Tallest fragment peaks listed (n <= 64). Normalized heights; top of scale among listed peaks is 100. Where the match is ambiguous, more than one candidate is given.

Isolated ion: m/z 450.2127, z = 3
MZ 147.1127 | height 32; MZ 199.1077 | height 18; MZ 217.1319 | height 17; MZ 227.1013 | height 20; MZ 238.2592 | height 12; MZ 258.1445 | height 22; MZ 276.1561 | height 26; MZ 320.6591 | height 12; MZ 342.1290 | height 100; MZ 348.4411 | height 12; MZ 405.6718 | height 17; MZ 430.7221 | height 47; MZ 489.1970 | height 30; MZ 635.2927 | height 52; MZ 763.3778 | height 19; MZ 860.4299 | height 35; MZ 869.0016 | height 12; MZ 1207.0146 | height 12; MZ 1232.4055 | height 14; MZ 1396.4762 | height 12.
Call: FPEDPKTEEEK (prob. 99%)
Modifications: none; Intensity explained: 80%; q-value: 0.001; Source protein: Isocitrate dehydrogenase [NADP] (icdA, Q1LGX5); Position in protein: 112-122; Taxon: Cupriavidus metallidurans; Order not shown by the fragments: F1-D4, T7-E9
Fragment annotation:
342.1290,internal PED
635.2927,y5
430.7221,y7 2+
860.4299,y7
147.1127,y1
489.1970,b4
276.1561,y2
258.1445,y2-H2O
227.1013,internal PE
763.3778,y6
199.1077,internal PE-CO
217.1319,a2

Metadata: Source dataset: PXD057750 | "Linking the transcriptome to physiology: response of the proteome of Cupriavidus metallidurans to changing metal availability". Derived from Cupriavidus metallidurans CH34. Sample conditions: medium: Tris-buffered mineral salt medium with sodium gluconate. The digest was prepared with trypsin. Run on Orbitrap Exploris 480, fragmented with HCD.